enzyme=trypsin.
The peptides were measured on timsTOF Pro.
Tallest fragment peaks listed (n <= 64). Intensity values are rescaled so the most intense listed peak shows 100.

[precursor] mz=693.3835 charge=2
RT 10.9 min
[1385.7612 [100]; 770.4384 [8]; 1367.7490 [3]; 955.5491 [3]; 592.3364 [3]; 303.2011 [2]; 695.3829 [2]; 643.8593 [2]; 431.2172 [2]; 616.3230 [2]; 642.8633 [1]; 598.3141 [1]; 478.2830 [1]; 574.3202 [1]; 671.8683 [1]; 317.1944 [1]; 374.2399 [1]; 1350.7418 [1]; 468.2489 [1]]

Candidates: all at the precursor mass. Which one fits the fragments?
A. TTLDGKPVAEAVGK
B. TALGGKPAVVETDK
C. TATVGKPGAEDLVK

The answer is A. Number of matched b and y ions: 10 for A, 1 for B and 1 for C.

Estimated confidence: high
Peak assignments: 303.2011 = y3; 374.2399 = y4; 431.2172 = b4; 478.2830 = y10^2+; 574.3202 = y6; 592.3364 = y12^2+; 598.3141 = b6-H2O; 616.3230 = b6; 642.8633 = y13^2+; 695.3829 = b7-H2O; 770.4384 = y8; 955.5491 = y10; 1385.7612 = prec